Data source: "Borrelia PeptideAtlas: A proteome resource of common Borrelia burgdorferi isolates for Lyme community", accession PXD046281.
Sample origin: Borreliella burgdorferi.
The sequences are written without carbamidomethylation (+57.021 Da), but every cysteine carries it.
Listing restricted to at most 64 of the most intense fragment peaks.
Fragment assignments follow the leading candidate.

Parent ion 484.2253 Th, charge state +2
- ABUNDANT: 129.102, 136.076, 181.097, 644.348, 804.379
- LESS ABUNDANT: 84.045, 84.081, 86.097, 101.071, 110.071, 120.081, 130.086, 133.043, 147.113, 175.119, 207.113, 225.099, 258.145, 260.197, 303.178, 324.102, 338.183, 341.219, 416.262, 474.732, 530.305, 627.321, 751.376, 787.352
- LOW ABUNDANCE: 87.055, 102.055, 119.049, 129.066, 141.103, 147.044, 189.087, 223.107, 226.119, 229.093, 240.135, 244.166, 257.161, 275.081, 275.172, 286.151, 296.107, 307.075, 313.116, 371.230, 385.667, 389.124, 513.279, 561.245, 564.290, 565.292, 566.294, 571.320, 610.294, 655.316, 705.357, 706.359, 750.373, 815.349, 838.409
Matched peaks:
imm(Q-NH3)	84.05
imm(L/I)	86.10
imm(N)	87.06
imm(Q)	101.07
imm(C(cam))	133.04
imm(Y)	136.08
y1	175.12
internal NN	229.09
internal CN	275.08
y2-NH3	286.15
a2	296.11
y2	303.18
b2	324.10
internal CNN	389.12
y3	416.26
y4-NH3	513.28
y4	530.31
y5-NH3	627.32
y5	644.35
y6-NH3	787.35
y6	804.38
Match: YCNNLQR (99%)
Mods: only the fixed ones | Molecular formula: C39H62N14O13S | Monoisotopic mass: 966.4341 Da | Matched intensity: 55%